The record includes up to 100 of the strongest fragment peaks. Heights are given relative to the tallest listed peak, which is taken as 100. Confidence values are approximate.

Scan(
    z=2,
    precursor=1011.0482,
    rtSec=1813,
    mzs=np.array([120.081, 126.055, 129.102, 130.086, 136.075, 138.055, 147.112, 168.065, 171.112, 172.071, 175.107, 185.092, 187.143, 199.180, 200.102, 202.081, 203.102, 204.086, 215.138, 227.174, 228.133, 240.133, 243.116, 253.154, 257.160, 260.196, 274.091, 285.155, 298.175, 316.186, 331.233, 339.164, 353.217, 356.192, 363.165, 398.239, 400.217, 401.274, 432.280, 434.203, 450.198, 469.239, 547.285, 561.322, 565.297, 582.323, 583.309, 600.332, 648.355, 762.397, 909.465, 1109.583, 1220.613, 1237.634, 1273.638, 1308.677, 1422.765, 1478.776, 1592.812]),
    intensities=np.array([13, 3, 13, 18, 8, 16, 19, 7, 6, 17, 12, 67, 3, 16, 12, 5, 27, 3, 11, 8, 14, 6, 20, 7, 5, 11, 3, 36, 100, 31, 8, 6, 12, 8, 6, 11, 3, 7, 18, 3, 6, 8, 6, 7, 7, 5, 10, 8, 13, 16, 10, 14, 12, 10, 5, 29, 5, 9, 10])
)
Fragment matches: immonium F at 120.081 | y1-H2O+ at 129.102 | y1-NH3+ at 130.086 | y1+ at 147.112 | int. GI at 171.112 | int. NG at 172.071 | a2+ at 175.107 | b2-H2O+ at 185.092 | int. TL-CO at 187.143 | int. LI-CO at 199.180 | int. AQ at 200.102 | int. NS at 202.081 | b2+ at 203.102 | int. TL at 215.138 | int. LI at 227.174 | int. IN at 228.133 | y2+ at 260.196 | int. ING at 285.155 | b3-H2O+ at 298.175 | b3+ at 316.186 | y3+ at 331.233 | int. NGIA at 356.192 | int. TFN at 363.165 | int. LING at 398.239 | int. AQVT at 400.217 | y4+ at 432.280 | int. TFNS at 450.198 | y5+ at 561.322 | b6-H2O+ at 582.323 | b6-NH3+ at 583.309 | b6+ at 600.332 | y6+ at 648.355 | y7+ at 762.397 | y8+ at 909.465 | y10+ at 1109.583 | y11-NH3+ at 1220.613 | y11+ at 1237.634 | y12+ at 1308.677 | y14+ at 1478.776 | y15+ at 1592.812
Ranked matches: {"TTLINGIAQVTFNSETAIK": "99%"}
PTMs: none
Chemical formula: C89H149N23O30
Theoretical neutral mass: 2020.0841 Da
Precursor mass error: -1.1 ppm
Cleavages seen: 16 of 18
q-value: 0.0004
Protein match: Complement C5 (C5, A0A9L0RMF3)
Location: 290-308
Neutral mass: 2020.082 Da

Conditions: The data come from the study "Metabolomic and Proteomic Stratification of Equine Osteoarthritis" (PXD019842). Sample from Equus caballus. The sample: material: synovial fluid; extract: ProteoMiner depleted. Proteins were cut into peptides with trypsin. These spectra were measured on Q Exactive.